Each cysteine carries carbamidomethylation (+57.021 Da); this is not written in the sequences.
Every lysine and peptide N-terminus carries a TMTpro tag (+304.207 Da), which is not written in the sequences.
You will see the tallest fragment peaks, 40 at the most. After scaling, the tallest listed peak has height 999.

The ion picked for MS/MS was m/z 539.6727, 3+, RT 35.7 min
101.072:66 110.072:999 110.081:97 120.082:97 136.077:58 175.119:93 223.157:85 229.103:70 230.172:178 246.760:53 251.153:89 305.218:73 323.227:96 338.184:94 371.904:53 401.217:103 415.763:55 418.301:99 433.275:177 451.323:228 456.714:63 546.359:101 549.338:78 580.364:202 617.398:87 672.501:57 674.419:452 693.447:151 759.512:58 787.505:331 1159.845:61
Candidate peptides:
- QLAGLHLEK (0.99)
Chemical formula: C61[13C]14H127N15[15N]4O19
Calculated mass: 1615.9907 Da
Precursor error: +3.5 ppm
Share of listed intensity explained: 70%
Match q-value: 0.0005
Source protein: Selenoprotein N (Selenon, D3Z2R5)
Residues: 476-484
Protein's organism: Mus musculus
Order taken from the database: none
Assignments:
mz,ion
101.072,Imm-Q
110.072,Imm-H
223.157,internal LH-CO
251.153,internal LH
305.218,cleaved tag
415.763,y4 2+
433.275,b1
451.323,y1
546.359,b2
580.364,y2
617.398,b3
674.419,b4
693.447,y3
759.512,a5
787.505,b5

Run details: Sample: Mus musculus. The sample was digested using trypsin. Data were collected on Orbitrap Fusion Lumos.